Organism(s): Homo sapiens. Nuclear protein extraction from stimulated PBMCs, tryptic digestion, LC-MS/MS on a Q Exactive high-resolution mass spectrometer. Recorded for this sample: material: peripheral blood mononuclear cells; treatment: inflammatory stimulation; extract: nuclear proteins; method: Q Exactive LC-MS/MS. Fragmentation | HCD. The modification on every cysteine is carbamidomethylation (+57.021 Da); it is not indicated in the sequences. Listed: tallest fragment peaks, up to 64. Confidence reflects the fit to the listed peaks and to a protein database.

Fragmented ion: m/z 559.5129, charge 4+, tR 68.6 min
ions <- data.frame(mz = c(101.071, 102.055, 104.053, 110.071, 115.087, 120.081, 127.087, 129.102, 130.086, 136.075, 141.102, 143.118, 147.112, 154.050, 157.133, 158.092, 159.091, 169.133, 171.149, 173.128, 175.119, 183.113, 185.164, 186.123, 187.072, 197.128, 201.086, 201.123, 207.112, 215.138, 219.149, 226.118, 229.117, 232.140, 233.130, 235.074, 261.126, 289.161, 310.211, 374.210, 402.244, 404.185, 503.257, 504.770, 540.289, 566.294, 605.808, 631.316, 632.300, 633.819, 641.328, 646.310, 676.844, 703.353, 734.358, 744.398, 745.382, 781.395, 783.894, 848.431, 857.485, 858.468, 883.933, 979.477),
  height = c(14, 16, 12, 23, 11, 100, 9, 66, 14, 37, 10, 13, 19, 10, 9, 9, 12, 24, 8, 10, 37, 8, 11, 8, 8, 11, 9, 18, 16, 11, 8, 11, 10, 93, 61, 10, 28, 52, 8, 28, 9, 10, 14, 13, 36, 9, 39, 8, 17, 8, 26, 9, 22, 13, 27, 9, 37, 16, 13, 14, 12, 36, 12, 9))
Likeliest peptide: FSSM[+15.9949]AEVDAAMAARPHSIDGR
Assignment confidence: 99%
Alternative assignments: none
Modifications: oxidation on M4
Molecular formula: C92H147N29O32S2
Mass error: +0.7 ppm
Bond coverage: 11 of 20
Source protein: Heterogeneous nuclear ribonucleoproteins A2/B1 (HNRNPA2B1, P22626)
Precursor neutral mass: 2234.022 Da
Residues the ladder does not order: F1-M4, A5-E6, A13-R14, P15-D19
Peak annotations: 102.055 imm(E) | 104.053 imm(M) | 110.071 imm(H) | 120.081 imm(F) | 158.092 y1-NH3 | 175.119 y1 | 207.112 a2 | 232.140 y2 | 504.770 y9 2+ | 540.289 y10 2+ | 605.808 y11 2+ | 641.328 y12 2+ | 676.844 y13 2+ | 734.358 y14 2+ | 781.395 y7 | 783.894 y15 2+ | 883.933 y17 2+